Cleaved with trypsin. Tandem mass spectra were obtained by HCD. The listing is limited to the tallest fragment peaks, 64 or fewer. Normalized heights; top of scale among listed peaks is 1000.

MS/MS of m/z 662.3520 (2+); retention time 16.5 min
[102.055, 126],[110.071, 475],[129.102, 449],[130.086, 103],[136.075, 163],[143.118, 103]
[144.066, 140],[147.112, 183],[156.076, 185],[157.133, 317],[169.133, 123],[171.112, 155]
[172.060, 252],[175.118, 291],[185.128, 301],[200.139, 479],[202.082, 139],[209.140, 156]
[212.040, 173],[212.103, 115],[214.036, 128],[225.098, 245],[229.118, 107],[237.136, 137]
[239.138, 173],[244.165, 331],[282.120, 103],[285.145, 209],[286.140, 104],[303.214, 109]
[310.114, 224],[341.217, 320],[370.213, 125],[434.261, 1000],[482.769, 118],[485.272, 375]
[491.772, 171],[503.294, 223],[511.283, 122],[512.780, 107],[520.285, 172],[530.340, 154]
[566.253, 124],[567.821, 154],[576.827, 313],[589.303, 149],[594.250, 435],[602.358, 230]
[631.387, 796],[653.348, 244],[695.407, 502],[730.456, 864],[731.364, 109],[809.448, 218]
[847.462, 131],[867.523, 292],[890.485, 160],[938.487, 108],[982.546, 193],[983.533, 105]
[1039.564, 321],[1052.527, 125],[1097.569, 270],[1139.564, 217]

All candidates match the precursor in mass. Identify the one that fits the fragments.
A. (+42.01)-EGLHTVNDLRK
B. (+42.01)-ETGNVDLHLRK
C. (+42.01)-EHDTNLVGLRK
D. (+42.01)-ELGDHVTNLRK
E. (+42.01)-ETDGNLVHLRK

Best fit: D
Ion types: b and y; matched: 7 for A, 5 for B, 5 for C, 16 for D and 5 for E.

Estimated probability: 0.99
Peak annotations: 434.261 = y7^2+ | 730.456 = y6 | 631.387 = y5 | 110.071 = imm(H) | 129.102 = y1-H2O | 594.250 = b5 | 1039.564 = y9 | 576.827 = y10^2+ | 867.523 = y7 | 172.060 = b1 | 653.348 = parent-H2O^2+ | 310.114 = internal GDH | 285.145 = b2 | 982.546 = y8 | 147.112 = y1 | 520.285 = y9^2+ | 491.772 = y8^2+ | 209.140 = internal HV-CO | 171.112 = internal LG | 567.821 = y10-H2O^2+ | 530.340 = y4 | 589.303 = b10^2+ | 144.066 = a1 | 237.136 = internal HV | 102.055 = imm(E) | 566.253 = a5 | 511.283 = y9-H2O^2+ | 482.769 = y8-H2O^2+ | 303.214 = y2 | 286.140 = internal LGD | 130.086 = y1-NH3 | 143.118 = internal LG-CO